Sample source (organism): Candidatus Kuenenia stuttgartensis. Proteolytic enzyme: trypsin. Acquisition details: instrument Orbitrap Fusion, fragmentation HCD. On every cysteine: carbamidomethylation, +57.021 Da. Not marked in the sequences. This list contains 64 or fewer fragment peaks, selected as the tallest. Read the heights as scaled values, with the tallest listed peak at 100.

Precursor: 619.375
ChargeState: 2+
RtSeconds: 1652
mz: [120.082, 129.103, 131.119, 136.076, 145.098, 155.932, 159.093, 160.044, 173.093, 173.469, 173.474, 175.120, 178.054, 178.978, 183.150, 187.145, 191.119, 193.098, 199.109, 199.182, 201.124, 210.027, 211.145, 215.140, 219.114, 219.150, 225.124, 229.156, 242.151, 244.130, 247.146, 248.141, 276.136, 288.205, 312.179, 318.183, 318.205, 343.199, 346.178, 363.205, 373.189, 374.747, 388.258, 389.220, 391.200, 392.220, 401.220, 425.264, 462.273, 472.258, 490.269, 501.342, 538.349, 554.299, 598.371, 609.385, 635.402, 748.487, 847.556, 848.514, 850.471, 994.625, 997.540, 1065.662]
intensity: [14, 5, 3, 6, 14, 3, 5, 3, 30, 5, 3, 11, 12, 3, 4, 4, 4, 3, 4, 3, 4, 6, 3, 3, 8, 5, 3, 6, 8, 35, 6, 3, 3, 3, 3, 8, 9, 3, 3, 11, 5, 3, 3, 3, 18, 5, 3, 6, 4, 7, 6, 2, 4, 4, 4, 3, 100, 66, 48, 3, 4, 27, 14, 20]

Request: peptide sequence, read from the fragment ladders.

For precursor m/z 619.375 and charge 2+: neutral mass 1236.735 Da.

Series: y; read from: C-terminus; start: water plus a proton (19.018):
y1 175.120: +156.102 = R
y2 312.179: +137.059 = H
y3 425.264: +113.085 = L/I
y4 538.349: +113.085 = L/I
y5 635.402: +97.053 = P
y6 748.487: +113.085 = L/I
y7 847.556: +99.069 = V
y8 994.625: +147.069 = F
y9 1065.662: +71.037 = A
How far from the last y ion to MH+? 172.08 = a gap consistent with A + T

b ladder, read from the N-terminal end, beginning with a proton (1.007):
b2 173.093: +172.086 = a gap consistent with A + T
b3 244.130: +71.037 = A
b4 391.200: +147.070 = F
b5 490.269: +99.069 = V

Result: [gap 172.086]AFVLPLLHR, incomplete where a mass is shown. Mass does not tell L from I, so L stands for either.

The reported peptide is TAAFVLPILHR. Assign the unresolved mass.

- TA: calculated 172.085, observed 172.086
The peptide's calculated mass is 1236.734 Da.

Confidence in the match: high
Peaks accounted for:
175.12 y1 +R
312.18 y2 +H
425.26 y3 +L
538.35 y4 +I
635.40 y5 +P
318.21 y5²⁺
748.49 y6 +L
374.75 y6²⁺
847.56 y7 +V
994.63 y8 +F
1065.66 y9 +A
173.09 b2 +TA
244.13 b3 +A
391.20 b4 +F
490.27 b5 +V
373.19 b4-H2O
472.26 b5-H2O
145.10 a2
363.21 a4
462.27 a5
183.15 int LP-CO
191.12 int AF-CO
211.15 int LP
219.11 int AF
219.15 int FV-CO
247.15 int FV
318.18 int AFV
389.22 int AAFV
120.08 Imm-F